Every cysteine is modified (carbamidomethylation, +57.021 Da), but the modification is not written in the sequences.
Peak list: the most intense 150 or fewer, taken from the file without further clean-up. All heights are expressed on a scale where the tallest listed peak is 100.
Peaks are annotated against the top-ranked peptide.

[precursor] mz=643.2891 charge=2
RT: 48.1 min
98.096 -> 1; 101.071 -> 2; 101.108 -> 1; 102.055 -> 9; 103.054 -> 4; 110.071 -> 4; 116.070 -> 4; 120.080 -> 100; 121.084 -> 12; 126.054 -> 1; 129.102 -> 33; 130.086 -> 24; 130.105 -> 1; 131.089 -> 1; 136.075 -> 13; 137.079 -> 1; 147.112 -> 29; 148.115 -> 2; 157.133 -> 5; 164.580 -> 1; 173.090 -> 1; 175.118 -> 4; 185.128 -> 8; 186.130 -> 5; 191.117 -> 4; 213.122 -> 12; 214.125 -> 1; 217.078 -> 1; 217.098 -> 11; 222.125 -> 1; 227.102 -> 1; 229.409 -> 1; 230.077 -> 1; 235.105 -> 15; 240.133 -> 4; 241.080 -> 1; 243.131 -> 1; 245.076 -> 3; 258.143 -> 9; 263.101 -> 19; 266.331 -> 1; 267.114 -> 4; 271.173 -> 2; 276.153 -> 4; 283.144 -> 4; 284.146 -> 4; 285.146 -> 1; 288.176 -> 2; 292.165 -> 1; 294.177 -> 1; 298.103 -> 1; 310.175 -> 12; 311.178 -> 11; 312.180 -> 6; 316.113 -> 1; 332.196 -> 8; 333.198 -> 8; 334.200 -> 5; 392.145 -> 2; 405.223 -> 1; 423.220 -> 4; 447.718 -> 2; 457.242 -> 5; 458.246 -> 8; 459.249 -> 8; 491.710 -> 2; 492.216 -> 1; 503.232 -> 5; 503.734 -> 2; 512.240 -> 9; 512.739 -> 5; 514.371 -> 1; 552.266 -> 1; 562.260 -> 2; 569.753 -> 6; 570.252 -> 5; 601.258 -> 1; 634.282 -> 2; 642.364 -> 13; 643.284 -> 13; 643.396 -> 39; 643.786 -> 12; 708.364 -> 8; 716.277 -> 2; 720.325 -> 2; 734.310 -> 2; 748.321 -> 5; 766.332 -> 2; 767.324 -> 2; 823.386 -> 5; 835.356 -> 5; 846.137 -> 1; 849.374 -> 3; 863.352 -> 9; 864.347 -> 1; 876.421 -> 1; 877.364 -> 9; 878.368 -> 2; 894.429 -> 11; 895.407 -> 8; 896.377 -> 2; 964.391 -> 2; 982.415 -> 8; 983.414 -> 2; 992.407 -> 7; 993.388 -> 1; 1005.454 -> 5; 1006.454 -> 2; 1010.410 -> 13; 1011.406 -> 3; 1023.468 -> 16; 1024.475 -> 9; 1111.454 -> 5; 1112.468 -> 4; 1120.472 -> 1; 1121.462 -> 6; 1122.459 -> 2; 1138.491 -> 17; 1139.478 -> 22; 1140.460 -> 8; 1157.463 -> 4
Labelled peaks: 147.112 is y1 | 276.153 is y2 | 423.220 is y3 | 552.266 is y4 | 708.364 is y5 | 823.386 is y6 | 894.429 is y7 | 447.718 is y7^2 | 1023.468 is y8 | 512.240 is y8^2 | 1138.491 is y9 | 569.753 is y9^2 | 263.101 is b2 | 392.145 is b3 | 734.310 is b6 | 863.352 is b7 | 1010.410 is b8 | 1139.478 is b9 | 129.102 is y1-H2O | 130.086 is y1-NH3 | 258.143 is y2-H2O | 876.421 is y7-H2O | 1005.454 is y8-H2O | 503.232 is y8-H2O^2 | 1120.472 is y9-H2O | 992.407 is b8-H2O | 993.388 is b8-NH3 | 1121.462 is b9-H2O | 235.105 is a2 | 835.356 is a7 | 634.282 is parent-H2O^2 | 643.284 is parent^2 | 245.076 is internal DE | 298.103 is internal DEA-H2O | 316.113 is internal DEA | 562.260 is internal REFE | 101.108 is immonium K | 102.055 is immonium E | 120.080 is immonium F | 121.084 is immonium F isotope | 130.105 is y1-H2O isotope | 131.089 is y1-NH3 isotope | 148.115 is y1 isotope | 503.734 is y8-H2O^2 isotope | 512.739 is y8^2 isotope | 570.252 is y9^2 isotope | 643.786 is parent^2 isotope | 1006.454 is y8-H2O isotope | 1011.406 is b8 isotope | 1024.475 is y8 isotope | 1122.459 is b9-H2O isotope
ID: FDEADREFEK [99%]
Theoretical neutral mass: 1284.5622 Da; Precursor mass error: +1.1 ppm; Bonds covered: 9 of 9; Protein match: TOM70 (MEDL_47687, A0A8S3U2T2); Neutral mass: 1284.564 Da

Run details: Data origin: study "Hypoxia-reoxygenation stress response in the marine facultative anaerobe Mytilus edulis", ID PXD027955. The biological material was derived from Mytilus edulis. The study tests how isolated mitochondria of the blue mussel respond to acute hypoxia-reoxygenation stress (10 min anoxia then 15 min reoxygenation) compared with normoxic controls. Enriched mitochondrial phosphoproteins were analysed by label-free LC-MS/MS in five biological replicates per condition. Conditions of this sample: material: digestive gland mitochondria; extract: phosphoprotein enrichment; treatment: normoxic control. Cleavage enzyme: trypsin. Recorded on Q Exactive.